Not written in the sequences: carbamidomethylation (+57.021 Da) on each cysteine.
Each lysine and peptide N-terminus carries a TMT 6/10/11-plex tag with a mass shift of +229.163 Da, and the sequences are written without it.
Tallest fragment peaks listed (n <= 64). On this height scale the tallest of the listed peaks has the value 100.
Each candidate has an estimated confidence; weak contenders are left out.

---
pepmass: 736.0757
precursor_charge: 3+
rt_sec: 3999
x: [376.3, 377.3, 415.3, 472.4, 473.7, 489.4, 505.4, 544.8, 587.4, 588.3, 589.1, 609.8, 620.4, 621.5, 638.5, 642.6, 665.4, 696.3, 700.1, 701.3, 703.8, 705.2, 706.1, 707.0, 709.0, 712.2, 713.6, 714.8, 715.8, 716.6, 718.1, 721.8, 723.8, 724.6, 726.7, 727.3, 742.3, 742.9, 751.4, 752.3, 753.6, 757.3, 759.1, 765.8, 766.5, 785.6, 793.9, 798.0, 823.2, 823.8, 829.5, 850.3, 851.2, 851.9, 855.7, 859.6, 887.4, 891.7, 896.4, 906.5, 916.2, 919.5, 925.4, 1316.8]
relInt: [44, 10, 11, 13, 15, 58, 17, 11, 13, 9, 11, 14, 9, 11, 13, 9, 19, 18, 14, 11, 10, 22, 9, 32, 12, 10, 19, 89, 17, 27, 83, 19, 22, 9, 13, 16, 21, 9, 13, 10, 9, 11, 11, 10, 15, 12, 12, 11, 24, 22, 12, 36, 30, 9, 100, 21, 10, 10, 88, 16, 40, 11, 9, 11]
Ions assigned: [(376.3, "y1"), (472.4, "y2-NH3"), (489.4, "y2"), (505.4, "b2"), (544.8, "b7(2+)"), (665.4, "b9(2+)"), (707.0, "b10-H2O(2+)"), (751.4, "b11(2+)"), (850.3, "b13-H2O(2+)"), (851.9, "y13(2+)"), (859.6, "b13(2+) or y6-H2O"), (916.2, "b14(2+)"), (925.4, "b6")]
Best candidate: FQPPPEYQLTASELK
Est. probability: 0.99
PTMs: only the fixed ones | Elemental formula: C97[13C]8H162N20[15N]2O29 | Calculated monoisotopic mass: 2205.2087 Da | Precursor error: -1.6 ppm | Matched intensity: 24% | Bond coverage: 7 of 14 | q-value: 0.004 | Protein: BEN domain-containing protein 3 (Bend3, Q6PAL0) | Residues: 237-251 | Observed mass: 2205.205 Da

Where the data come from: The biological source of the sample is Mus musculus. Protease used: trypsin. The instrument in this experiment was Orbitrap Eclipse; ions were fragmented by CID. Expect fragment mass errors of up to 0.5 m/z.